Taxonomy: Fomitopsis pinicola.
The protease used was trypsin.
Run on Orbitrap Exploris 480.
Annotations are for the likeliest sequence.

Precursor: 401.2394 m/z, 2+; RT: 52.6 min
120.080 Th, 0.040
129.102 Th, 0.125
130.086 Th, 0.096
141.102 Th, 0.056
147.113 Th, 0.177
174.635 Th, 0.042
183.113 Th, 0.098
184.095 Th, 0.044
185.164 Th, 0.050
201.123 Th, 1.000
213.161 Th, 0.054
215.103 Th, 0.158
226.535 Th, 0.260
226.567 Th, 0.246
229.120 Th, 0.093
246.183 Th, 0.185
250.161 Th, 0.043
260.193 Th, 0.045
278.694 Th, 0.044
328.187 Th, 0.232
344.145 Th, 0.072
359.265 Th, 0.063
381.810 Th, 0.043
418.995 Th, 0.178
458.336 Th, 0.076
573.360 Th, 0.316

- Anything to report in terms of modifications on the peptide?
  No, none to report.

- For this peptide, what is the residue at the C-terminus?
  Lysine [K].

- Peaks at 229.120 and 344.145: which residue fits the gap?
  Between the peaks lies a gap of 115.025, matching aspartate (D), for which the residue mass is 115.027.

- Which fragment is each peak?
  y(1) at 147.113, y(2) at 246.183, y(3) at 359.265, y(4) at 458.336, y(5) at 573.360, b(2) at 229.120, b(3) at 344.145, y(1)-H2O at 129.102, y(1)-NH3 at 130.086, a(2) at 201.123, VL-CO internal at 185.164, VL internal at 213.161, DV internal at 215.103, LDV internal at 328.187

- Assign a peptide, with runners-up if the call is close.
  DLDVLVK, secure